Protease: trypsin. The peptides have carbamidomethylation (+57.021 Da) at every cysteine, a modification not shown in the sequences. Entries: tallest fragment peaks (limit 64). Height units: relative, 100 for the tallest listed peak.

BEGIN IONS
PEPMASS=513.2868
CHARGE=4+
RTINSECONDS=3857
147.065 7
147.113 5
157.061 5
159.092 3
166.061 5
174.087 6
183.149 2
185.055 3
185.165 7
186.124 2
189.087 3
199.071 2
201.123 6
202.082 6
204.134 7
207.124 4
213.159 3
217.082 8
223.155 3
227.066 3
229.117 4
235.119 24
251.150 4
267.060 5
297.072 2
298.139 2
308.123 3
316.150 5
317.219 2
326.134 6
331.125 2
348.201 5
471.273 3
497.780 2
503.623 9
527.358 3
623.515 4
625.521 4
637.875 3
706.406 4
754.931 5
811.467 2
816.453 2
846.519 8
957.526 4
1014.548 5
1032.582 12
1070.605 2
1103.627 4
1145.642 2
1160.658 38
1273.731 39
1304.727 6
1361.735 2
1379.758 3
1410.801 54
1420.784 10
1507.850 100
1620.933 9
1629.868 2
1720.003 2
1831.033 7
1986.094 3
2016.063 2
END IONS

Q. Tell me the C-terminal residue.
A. K (lysine).

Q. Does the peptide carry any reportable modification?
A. None to report.

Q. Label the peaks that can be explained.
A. y1 +K (147.113), y2 +G (204.134), y3 +L (317.219), y5 +PL (527.358), y7 +YR (846.519), y9 +AW (1103.627), y10 +G (1160.658), y11 +L (1273.731), y12 +H (1410.801), y13 +P (1507.850), y14 +L (1620.933), y15 +V (1720.003), b2 +NS (202.082), b3 +E (331.125), y2-H2O (186.124), y16-H2O (1831.033), b2-NH3 (185.055), a2 (174.087), int VL-CO (185.165), int SE-CO (189.087), int SE-H2O (199.071), int EV-CO (201.123), int PH-CO (207.124), int VL (213.159), int SE (217.082), int HL-CO (223.155), int EV (229.117), int PH (235.119), int HL (251.150), int SEV-H2O (298.139), int SEV (316.150), int LPH (348.201), immonium W (159.092)

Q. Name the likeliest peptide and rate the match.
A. NSEVLPHLGAWYRPLLGK
Estimated confidence: confident

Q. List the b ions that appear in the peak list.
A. b2 and b3.